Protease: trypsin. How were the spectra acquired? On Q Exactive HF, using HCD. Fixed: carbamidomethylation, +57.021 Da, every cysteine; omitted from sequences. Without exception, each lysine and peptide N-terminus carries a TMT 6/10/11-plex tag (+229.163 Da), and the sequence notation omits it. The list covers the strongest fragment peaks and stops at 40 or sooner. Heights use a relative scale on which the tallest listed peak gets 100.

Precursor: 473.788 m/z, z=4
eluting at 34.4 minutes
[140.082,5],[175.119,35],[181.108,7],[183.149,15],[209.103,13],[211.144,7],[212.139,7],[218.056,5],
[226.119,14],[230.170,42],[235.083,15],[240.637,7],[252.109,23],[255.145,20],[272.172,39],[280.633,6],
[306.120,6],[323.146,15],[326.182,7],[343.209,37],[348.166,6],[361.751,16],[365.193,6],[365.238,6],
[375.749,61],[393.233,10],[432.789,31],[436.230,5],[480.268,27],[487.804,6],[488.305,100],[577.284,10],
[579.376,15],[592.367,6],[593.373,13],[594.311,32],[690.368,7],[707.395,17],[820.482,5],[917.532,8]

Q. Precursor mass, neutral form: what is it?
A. In daltons, 1891.123, from (m/z − 1.00728) × 4.

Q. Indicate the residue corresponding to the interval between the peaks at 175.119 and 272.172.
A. The gap is 97.053, which matches proline (P), residue mass 97.053.

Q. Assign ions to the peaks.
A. y1 at 175.119, internal HA-CO at 181.108, internal PL-CO at 183.149, internal HA at 209.103, internal PL at 211.144, internal PQ at 226.119, tag ion at 230.170, y4 2+ at 240.637, internal NH at 252.109, y2-NH3 at 255.145, y2 at 272.172, internal NHA at 323.146, y3-NH3 at 326.182, y3 at 343.209, internal INH at 365.193, a1 at 365.238, b2 2+ at 375.749, b1 at 393.233, internal INHA at 436.230, y4 at 480.268, b4 2+ at 488.305, y5-NH3 at 577.284, b6 2+ at 593.373, y5 at 594.311, y6-NH3 at 690.368, y6 at 707.395, y7 at 820.482, y8 at 917.532

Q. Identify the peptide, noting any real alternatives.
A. YKPQPLINHAPR (confident, 99%)

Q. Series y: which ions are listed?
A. y1, y2, y3, y4, y5, y6, y7 and y8.